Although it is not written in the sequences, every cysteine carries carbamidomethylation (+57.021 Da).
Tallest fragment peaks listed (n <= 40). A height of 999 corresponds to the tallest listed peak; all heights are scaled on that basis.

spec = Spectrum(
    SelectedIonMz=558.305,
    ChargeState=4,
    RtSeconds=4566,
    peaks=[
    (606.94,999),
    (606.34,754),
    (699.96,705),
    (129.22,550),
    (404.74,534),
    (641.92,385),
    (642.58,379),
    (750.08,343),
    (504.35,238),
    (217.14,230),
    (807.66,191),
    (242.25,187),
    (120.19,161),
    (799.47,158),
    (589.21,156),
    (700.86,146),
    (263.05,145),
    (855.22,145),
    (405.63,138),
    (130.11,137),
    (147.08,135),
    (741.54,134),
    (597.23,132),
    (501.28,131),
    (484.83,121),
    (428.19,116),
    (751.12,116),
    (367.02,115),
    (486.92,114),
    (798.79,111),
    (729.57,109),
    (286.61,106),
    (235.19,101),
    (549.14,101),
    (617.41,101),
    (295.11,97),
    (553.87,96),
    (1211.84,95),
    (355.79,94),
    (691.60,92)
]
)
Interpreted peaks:
120.19  imm. F
129.22  y1-H2O
147.08  y1
242.25  b2
367.02  b6++
404.74  y10+++
501.28  y4
504.35  b4
553.87  p-H2O++++
606.34  y10++
617.41  b5
641.92  y11++
729.57  y6
750.08  y13++
807.66  y14++
1211.84  y10
Match: LKFDLDTDAPQEKLDQLLK
Est. probability: 99%
Other candidates: none in contention
Elemental formula: C100H164N24O33 | Calculated monoisotopic mass: 2229.1893 Da | Matched intensity: 46% | Cleavages seen: 9 of 18 | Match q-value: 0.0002 | Source protein: OsmC family protein (BK022_15310, A0A1S1NZ19) | Position in protein: 126-144 | Protein's organism: Methylorubrum extorquens | Neutral mass: 2229.191 Da

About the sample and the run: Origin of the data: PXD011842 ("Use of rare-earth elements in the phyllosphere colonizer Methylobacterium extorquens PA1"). Species: Methylorubrum extorquens PA1. Recorded for this sample: strain: PA1; material: bacterial cells. Enzymatic digestion was performed using trypsin. Instrument and fragmentation method: Orbitrap Fusion, HCD. Fragment tolerance: 0.5 m/z.